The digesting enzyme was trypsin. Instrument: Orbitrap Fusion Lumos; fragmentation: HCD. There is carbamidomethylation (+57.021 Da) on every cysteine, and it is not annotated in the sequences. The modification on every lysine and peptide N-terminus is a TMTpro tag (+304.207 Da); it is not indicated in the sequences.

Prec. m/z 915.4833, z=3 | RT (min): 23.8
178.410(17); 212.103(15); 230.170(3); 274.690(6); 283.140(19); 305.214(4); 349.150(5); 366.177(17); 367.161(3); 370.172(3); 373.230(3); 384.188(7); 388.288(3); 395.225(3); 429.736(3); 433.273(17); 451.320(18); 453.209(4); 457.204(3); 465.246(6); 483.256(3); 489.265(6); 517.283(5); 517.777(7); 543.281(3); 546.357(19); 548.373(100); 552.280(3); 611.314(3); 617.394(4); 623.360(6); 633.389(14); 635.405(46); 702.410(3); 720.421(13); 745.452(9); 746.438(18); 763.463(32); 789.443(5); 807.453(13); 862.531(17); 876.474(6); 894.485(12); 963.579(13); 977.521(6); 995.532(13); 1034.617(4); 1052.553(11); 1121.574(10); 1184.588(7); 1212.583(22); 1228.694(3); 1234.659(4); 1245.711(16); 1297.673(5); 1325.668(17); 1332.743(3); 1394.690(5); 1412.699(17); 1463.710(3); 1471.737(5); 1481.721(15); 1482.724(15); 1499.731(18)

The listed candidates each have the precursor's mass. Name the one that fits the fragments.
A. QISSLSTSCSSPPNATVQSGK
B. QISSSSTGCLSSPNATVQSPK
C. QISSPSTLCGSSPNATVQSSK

B. Matched b and y ions stand at 5 for A, 23 for B and 5 for C.

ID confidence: 99%
Ion assignments:
mz,ion
212.103,internal PN
274.690,y2^2
283.140,internal PNA
305.214,cleaved tag
370.172,internal SPNA
373.230,y4-18^2
384.188,internal PNAT
433.273,b1
451.320,y1
483.256,internal PNATV
546.357,b2
548.373,y2
611.314,internal PNATVQ
617.394,y3-18
623.360,y9^2
633.389,b3
635.405,y3
702.410,b4-18
720.421,b4
745.452,y4-18
746.438,y4-17
763.463,y4
789.443,b5-18
807.453,b5
862.531,y5
876.474,b6-18
894.485,b6
963.579,y6
977.521,b7-18
995.532,b7
1034.617,y7
1052.553,b8
1184.588,a9
1212.583,b9
1228.694,y9-17
1245.711,y9
1297.673,a10
1325.668,b10
1332.743,y10
1394.690,b11-18
1412.699,b11
1471.737,a12
1481.721,b12-18
1482.724,b12-18 iso1
1499.731,b12